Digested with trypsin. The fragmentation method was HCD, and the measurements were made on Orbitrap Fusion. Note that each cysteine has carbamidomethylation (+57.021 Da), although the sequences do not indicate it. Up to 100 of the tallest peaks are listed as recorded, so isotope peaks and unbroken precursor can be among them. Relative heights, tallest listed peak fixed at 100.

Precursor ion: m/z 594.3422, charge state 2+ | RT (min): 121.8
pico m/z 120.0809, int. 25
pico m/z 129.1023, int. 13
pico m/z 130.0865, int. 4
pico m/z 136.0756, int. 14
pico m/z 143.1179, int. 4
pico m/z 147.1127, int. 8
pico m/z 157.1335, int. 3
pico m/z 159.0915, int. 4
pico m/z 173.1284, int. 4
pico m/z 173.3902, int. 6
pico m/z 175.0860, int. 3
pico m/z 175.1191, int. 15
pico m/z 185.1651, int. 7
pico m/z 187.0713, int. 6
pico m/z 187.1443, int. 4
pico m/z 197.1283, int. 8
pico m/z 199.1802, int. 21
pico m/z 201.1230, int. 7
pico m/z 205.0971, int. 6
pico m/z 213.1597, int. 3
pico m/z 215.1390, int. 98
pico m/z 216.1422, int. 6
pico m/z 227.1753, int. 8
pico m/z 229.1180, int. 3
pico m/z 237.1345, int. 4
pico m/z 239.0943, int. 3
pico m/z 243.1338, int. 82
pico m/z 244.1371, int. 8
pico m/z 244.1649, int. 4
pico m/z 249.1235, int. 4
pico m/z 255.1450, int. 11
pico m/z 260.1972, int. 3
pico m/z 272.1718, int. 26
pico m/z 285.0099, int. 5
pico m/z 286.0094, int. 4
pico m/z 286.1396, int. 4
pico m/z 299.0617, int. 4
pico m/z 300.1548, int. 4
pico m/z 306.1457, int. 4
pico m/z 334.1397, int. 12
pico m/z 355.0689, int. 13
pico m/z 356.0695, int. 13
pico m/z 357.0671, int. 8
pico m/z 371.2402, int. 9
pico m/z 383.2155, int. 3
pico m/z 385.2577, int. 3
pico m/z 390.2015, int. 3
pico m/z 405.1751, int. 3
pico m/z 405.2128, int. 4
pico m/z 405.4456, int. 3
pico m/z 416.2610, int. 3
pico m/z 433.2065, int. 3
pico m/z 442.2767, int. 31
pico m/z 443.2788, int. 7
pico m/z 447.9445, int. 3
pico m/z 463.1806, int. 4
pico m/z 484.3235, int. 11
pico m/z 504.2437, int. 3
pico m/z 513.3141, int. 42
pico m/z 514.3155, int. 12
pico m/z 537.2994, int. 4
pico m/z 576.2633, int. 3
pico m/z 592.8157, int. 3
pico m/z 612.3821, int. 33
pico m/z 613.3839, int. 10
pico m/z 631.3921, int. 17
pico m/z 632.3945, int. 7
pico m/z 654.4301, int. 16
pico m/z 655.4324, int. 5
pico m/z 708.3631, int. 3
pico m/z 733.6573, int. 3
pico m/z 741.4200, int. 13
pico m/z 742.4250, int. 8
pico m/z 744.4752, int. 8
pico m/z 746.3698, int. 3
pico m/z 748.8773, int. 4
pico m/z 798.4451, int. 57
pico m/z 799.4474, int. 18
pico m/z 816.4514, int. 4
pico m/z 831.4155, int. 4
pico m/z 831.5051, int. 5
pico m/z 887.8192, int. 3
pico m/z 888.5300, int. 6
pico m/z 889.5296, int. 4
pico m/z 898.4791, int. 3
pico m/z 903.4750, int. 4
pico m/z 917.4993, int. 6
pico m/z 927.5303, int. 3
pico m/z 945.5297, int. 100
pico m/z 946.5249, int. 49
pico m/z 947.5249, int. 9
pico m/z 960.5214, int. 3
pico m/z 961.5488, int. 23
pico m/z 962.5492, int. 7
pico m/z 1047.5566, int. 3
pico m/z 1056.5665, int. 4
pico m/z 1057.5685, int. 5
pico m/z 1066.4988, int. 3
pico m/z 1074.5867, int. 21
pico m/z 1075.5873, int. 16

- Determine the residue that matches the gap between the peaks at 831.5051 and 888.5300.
  Here the gap is 57.0249, a match for glycine (G) with its residue mass of 57.0215.

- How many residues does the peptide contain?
  It contains 11 residues.

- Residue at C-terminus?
  It is arginine (R).

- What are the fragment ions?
  175.1191 y1 +R | 272.1718 y2 +P | 371.2402 y3 +V | 484.3235 y4 +I | 631.3921 y5 +F | 744.4752 y6 +L | 831.5051 y7 +S | 416.2610 y7^2 | 888.5300 y8 +G | 1074.5867 y10 +EG | 243.1338 b2 +IE | 300.1548 b3 +G | 255.1450 y2-17 | 1057.5685 y10-17 | 215.1390 a2 | 405.2128 int(GSLF) | 120.0809 immonium F | 216.1422 a2 13C | 244.1371 b2 13C | 632.3945 y5 13C | 889.5296 y8 13C | 1075.5873 y10 13C

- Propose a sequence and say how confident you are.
  IEGGSLFIVPR (0.99)

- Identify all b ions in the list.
  b2 and b3.

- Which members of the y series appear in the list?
  y1, y2, y3, y4, y5, y6, y7, y8 and y10.

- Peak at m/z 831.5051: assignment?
  The peak at m/z 831.5051 is the ion y7, which here means the last 7 residues (SLFIVPR), charge 1+.